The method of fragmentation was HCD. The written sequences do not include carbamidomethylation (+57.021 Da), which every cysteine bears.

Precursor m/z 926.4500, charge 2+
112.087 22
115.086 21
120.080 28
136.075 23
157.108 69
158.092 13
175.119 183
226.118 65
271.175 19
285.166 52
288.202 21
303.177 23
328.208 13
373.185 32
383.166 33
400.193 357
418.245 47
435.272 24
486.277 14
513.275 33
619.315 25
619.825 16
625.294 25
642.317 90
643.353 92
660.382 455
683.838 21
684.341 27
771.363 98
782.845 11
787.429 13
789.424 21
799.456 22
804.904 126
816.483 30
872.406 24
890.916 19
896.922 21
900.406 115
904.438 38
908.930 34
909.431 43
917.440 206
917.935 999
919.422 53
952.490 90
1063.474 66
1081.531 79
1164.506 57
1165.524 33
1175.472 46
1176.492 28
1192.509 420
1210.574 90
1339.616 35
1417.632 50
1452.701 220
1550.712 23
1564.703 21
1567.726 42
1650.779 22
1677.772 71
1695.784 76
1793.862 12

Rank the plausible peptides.
RQDLEEEYEPQFLR
Estimated confidence: very high

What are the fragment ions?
{"Imm-R-NH3": 112.087, "Imm-F": 120.080, "Imm-Y": 136.075, "y1-H2O": 157.108, "y1-NH3": 158.092, "y1": 175.119, "int(PQ)": 226.118, "y2-NH3": 271.175, "b2": 285.166, "y2": 288.202, "int(PQF)": 373.185, "b3-NH3": 383.166, "b3": 400.193, "y3-NH3": 418.245, "y3": 435.272, "b4": 513.275, "b5-NH3": 625.294, "b5": 642.317, "y5-NH3": 643.353, "y5": 660.382, "b6": 771.363, "b12++": 782.845, "y6": 789.424, "a7": 872.406, "b7": 900.406, "prec-H2O++": 917.440, "prec-NH3++": 917.935, "y7": 952.490, "b8": 1063.474, "y8": 1081.531, "b9": 1192.509, "y9": 1210.574, "y10": 1339.616, "b11": 1417.632, "y11": 1452.701, "y12-NH3": 1550.712, "b12": 1564.703, "y12": 1567.726, "b13": 1677.772, "y13": 1695.784}

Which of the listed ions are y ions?
y1, y2, y3, y5, y6, y7, y8, y9, y10, y11, y12 and y13.

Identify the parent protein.
Syncoilin (SYNC, Q9H7C4), residues 336 to 349.

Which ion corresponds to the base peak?
The ion at m/z 917.935 is prec-NH3++, corresponding to the whole peptide after loss of ammonia.